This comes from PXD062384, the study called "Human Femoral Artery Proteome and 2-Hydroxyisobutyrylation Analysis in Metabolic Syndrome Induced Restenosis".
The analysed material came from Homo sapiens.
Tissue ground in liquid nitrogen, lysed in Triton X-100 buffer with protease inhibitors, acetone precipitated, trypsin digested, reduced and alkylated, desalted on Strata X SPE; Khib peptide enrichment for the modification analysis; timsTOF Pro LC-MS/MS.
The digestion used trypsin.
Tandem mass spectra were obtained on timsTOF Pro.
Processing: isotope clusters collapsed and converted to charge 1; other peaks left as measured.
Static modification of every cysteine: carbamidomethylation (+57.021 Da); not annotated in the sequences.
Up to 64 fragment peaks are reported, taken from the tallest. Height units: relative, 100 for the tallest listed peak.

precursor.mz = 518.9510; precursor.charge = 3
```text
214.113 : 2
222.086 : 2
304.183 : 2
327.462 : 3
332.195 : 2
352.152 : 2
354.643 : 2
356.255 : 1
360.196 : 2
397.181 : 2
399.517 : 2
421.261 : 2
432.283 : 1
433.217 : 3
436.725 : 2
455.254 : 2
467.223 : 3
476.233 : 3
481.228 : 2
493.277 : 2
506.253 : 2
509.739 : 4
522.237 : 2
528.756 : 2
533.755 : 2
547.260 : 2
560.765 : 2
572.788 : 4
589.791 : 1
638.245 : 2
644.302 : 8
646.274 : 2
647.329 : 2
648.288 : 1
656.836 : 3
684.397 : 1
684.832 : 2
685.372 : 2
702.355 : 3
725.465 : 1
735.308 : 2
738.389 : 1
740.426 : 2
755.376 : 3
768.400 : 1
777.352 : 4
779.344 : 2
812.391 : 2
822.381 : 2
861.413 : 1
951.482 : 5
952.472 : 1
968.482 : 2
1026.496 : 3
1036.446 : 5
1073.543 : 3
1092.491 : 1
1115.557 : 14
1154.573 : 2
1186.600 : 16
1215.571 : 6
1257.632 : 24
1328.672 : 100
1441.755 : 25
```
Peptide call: ILAAAFPARPDEQR [very likely]
Molecular formula: C69H111N21O20; Calculated mass: 1553.8314 Da; Matched intensity: 60%; Species: Homo sapiens; Observed mass: 1553.831 Da; Residues whose order the peaks leave open: A8-R9, P10-R14
Labelled peaks:
476.233	y8-NH3(2+)
644.302	y5
684.397	b7
968.482	y8
1115.557	y9
1186.600	y10
1257.632	y11
1328.672	y12
1441.755	y13